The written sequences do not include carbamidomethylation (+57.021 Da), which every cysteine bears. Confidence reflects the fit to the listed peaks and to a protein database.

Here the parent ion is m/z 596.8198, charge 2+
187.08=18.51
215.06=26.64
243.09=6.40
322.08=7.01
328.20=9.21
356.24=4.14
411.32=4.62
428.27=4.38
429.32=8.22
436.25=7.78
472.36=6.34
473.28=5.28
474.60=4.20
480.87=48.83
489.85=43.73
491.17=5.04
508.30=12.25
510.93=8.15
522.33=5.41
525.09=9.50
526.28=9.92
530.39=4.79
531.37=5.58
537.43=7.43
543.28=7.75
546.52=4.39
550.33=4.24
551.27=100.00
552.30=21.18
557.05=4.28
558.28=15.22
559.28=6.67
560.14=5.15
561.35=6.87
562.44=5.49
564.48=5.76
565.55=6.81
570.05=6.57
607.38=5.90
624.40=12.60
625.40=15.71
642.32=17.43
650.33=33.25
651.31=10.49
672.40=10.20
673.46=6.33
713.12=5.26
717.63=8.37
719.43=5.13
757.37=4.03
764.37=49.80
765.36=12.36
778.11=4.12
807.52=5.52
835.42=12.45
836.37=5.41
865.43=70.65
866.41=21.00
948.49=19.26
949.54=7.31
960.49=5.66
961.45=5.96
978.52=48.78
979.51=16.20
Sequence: TLLTNVN(deam)NFR
Confidence: strong
Elemental formula: C52H85N15O17
Theoretical neutral mass: 1191.6248 Da
Precursor mass error: +0.2 ppm
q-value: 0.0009
Protein: Rho-GTPase-activating protein RGD2 (RGD2, P43556)
Position in protein: 125-134
Organism: Saccharomyces cerevisiae
Fragment matches:
187.08,a2
215.06,b2
322.08,y2
328.20,b3
411.32,b4-H2O
429.32,b4
436.25,y3
480.87,y8-H2O^2
489.85,y8^2
526.28,b5-NH3
543.28,b5
551.27,y4
552.30,y4 13C
624.40,b6-H2O
625.40,b6-NH3
642.32,b6
650.33,y5
651.31,y5 13C
757.37,b7
764.37,y6
765.36,y6 13C
865.43,y7
866.41,y7 13C
960.49,y8-H2O
961.45,y8-NH3
978.52,y8
979.51,y8 13C

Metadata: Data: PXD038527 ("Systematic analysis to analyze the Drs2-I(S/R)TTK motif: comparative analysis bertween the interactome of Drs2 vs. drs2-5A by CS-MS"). The sample comes from Saccharomyces cerevisiae. Proteins were digested with trypsin. Acquired on LTQ Orbitrap Velos with CID. Fragment masses are of low resolution, good to about 0.5 m/z.